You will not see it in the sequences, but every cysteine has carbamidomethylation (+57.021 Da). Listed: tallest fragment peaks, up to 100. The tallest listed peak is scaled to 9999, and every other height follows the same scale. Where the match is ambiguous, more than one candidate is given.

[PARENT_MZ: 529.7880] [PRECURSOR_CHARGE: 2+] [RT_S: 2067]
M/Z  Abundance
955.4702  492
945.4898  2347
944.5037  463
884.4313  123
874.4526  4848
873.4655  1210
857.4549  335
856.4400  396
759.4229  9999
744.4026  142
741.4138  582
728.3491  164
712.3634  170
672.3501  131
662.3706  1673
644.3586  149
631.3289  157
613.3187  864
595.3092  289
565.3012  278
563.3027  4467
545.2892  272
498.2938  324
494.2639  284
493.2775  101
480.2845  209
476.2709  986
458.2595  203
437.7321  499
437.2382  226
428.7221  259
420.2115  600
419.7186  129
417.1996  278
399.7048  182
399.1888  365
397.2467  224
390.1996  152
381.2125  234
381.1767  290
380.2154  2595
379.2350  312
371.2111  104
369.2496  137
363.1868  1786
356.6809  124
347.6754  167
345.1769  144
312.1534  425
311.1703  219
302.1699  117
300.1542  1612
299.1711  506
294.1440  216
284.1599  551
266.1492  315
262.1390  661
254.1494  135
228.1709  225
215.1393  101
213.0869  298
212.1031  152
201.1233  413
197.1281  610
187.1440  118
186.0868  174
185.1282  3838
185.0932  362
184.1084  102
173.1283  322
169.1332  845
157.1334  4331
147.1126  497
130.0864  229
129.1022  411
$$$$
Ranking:
  LAN[+0.9840]PVSLTDK (confidence 99%)
Modified residues: deamidation on N3; Formula: C46H79N11O17; Calculated monoisotopic mass: 1057.5655 Da; Intensity explained: 85%
What each peak is:
- 147.1126: y1 +K
- 262.1390: y2 +D
- 363.1868: y3 +T
- 476.2709: y4 +L
- 563.3027: y5 +S
- 662.3706: y6 +V
- 759.4229: y7 +P
- 380.2154: y7 2+
- 874.4526: y8 +N[+0.9840]
- 437.7321: y8 2+
- 945.4898: y9 +A
- 185.1282: b2 +LA
- 300.1542: b3 +N[+0.9840]
- 129.1022: y1-H2O
- 130.0864: y1-NH3
- 345.1769: y3-H2O
- 458.2595: y4-H2O
- 545.2892: y5-H2O
- 644.3586: y6-H2O
- 741.4138: y7-H2O
- 371.2111: y7-H2O 2+
- 856.4400: y8-H2O
- 428.7221: y8-H2O 2+
- 565.3012: b6-H2O
- 157.1334: a2
- 169.1332: internal PV-CO
- 173.1283: internal SL-CO
- 185.0932: internal N[+0.9840]P-CO
- 187.1440: internal LT-CO
- 197.1281: internal PV
- 201.1233: internal SL
- 213.0869: internal N[+0.9840]P
- 215.1393: internal LT
- 266.1492: internal PVS-H2O
- 284.1599: internal PVS
- 302.1699: internal SLT
- 312.1534: internal N[+0.9840]PV
- 397.2467: internal PVSL
- 399.1888: internal N[+0.9840]PVS
- 417.1996: internal SLTD
- 498.2938: internal PVSLT
- 613.3187: internal PVSLTD

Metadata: Taxon: Homo sapiens. The proteins underwent trypsin digestion. These are HCD spectra.